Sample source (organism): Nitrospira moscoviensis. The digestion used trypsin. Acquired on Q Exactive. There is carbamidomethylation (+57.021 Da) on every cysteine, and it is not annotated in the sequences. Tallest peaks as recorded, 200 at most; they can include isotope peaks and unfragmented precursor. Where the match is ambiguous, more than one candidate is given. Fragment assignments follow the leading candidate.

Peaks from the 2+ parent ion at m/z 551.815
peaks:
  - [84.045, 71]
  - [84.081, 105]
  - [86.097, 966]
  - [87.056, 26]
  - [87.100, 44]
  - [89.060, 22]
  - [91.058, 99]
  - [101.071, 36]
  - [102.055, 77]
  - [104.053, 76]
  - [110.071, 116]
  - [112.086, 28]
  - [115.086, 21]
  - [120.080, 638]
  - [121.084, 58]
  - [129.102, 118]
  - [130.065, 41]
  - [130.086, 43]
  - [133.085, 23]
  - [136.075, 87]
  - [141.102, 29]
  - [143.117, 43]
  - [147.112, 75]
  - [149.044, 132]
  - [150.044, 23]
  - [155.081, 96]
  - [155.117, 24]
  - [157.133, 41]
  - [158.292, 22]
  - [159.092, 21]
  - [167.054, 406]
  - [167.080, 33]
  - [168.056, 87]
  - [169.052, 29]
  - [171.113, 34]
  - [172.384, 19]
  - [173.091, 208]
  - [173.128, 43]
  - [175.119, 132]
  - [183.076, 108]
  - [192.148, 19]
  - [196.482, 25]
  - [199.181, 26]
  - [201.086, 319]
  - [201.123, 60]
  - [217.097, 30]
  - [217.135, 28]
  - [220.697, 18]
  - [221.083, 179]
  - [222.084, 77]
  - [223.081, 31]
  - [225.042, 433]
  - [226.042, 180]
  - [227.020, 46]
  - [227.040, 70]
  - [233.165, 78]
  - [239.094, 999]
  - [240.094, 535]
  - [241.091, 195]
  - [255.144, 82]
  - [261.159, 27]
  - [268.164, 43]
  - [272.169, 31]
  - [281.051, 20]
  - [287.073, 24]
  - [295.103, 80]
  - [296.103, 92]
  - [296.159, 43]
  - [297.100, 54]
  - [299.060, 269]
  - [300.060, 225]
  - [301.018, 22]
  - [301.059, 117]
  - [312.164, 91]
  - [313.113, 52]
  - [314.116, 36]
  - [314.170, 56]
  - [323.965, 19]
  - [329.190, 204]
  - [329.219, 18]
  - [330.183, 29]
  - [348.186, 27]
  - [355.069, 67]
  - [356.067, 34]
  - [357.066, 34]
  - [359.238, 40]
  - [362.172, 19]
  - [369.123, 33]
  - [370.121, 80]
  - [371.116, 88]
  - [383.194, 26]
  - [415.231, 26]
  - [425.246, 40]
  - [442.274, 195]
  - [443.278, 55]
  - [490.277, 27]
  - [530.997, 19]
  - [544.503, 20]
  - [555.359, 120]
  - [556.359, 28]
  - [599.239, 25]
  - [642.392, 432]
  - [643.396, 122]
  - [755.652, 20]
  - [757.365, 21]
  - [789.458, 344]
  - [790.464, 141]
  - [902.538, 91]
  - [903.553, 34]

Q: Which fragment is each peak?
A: 84.045 is immonium E-H2O | 86.097 is immonium L/I | 87.100 is immonium L/I 13C | 102.055 is a1 | 112.086 is immonium R-NH3 | 120.080 is immonium F | 121.084 is immonium F 13C | 143.117 is internal LG-CO | 155.081 is internal GP | 171.113 is internal LG | 173.091 is a2 | 173.128 is internal SI-CO | 175.119 is y1 | 183.076 is b2-H2O | 201.086 is b2 | 201.123 is internal SI | 233.165 is internal LF-CO | 255.144 is y2-NH3 | 261.159 is internal LF | 268.164 is internal LGP | 272.169 is y2 | 296.159 is b3-H2O | 312.164 is y3-NH3 | 314.170 is b3 | 329.190 is y3 | 425.246 is y4-NH3 | 442.274 is y4 | 443.278 is y4 13C | 555.359 is y5 | 556.359 is y5 13C | 642.392 is y6 | 643.396 is y6 13C | 789.458 is y7 | 790.464 is y7 13C | 902.538 is y8

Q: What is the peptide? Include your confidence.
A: EALFSILGPR - very high, 99%

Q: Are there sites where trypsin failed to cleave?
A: There are none.

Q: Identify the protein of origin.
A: Putative Ribosomal RNA small subunit methyltransferase D (NITMOv2_2053, A0A0K2GBZ6), residues 30 to 39.